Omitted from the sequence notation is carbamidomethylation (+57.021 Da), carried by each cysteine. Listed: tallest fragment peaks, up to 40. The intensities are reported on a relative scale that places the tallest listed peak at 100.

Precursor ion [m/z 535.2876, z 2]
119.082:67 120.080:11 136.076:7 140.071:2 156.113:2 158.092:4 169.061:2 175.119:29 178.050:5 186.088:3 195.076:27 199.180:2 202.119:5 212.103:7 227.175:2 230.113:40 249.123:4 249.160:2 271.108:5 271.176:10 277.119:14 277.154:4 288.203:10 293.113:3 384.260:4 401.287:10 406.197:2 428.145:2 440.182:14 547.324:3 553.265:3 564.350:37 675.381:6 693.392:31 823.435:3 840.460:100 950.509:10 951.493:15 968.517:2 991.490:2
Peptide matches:
- TQFEYLLR: very strong
Formula: C50H76N12O14 | Monoisotopic mass: 1068.5604 Da | Matched intensity: 77% | Cleavages seen: 7 of 7 | Residues the ladder does not order: none
Explained peaks:
120.080	imm(F)
136.076	imm(Y)
158.092	y1-NH3
175.119	y1
199.180	int. LL-CO
202.119	a2
212.103	b2-H2O
227.175	int. LL
230.113	b2
249.123	int. FE-CO
249.160	int. YL-CO
271.176	y2-NH3
277.119	int. FE
277.154	int. YL
288.203	y2
293.113	int. EY
384.260	y3-NH3
401.287	y3
406.197	int. EYL
440.182	int. FEY
547.324	y4-NH3
553.265	int. FEYL
564.350	y4
675.381	y5-H2O
693.392	y5
823.435	y6-NH3
840.460	y6
950.509	y7-H2O
951.493	y7-NH3
968.517	y7

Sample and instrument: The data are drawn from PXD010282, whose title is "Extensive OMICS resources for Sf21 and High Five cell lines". Organisms in this study: Spodoptera frugiperda and Trichoplusia ni. Sample details: strain: Sf21; material: cells; extract: tryptic peptides, high pH reversed-phase prefractionated; method: MaxQuant Andromeda peak list, HCD FTMS. The enzyme used for digestion was trypsin. Peaks come from MaxQuant's processed lists, in which most multiply charged fragments are given as 1+.